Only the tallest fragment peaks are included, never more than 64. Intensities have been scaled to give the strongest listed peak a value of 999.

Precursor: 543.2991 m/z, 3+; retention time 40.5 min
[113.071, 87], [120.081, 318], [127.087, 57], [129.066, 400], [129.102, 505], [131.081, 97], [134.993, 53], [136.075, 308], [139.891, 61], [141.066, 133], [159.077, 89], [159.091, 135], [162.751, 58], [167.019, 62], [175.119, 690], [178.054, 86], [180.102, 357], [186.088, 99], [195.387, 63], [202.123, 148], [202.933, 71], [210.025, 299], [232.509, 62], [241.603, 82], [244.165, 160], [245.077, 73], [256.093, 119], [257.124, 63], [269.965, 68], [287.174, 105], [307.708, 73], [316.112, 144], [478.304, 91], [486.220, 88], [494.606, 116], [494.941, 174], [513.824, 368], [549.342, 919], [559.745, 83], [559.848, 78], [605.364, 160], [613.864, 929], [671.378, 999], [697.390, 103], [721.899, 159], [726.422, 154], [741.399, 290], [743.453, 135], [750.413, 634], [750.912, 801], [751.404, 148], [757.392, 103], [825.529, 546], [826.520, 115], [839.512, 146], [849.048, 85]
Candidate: GAGTDEAAVIEVLARR
Match confidence: confident, 99%
PTMs: none; Error: +4.0 ppm; From protein: Annexin (anxa4, A0A1S3L6C5); Taxon: Salmo salar; Observed mass: 1626.875 Da
Assignments: 175.12 = y1 | 307.71 = y5++ | 743.45 = y6 | 478.30 = y8++ | 513.82 = y9++ | 549.34 = y10++ | 613.86 = y11++ | 671.38 = y12++ | 721.90 = y13++ | 750.41 = y14++ | 129.07 = b2 | 186.09 = b3 | 726.42 = y6-NH3 | 839.51 = y7-NH3 | 131.08 = int GT-CO | 141.07 = int GT-H2O | 159.08 = int GT | 245.08 = int DE | 316.11 = int DEA | 750.91 = y14++ 13C

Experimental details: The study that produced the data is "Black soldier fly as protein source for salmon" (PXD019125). organism=Salmo salar. The study tested how diets with graded levels of black soldier fly larvae meal or paste, replacing part of the protein of a fishmeal and plant protein control diet, affect gut health, immune response and the skin mucus proteome of pre-smolt Atlantic salmon. Seven diets (two controls, three larvae meal levels, two larvae paste levels) were fed to triplicate tanks for seven weeks, and skin mucus from three fish per diet was analysed by label-free proteomics. The sample: material: skin mucus; time: 7 weeks of feeding. Digestion was done with trypsin. Note that the data were acquired on Q Exactive with HCD fragmentation.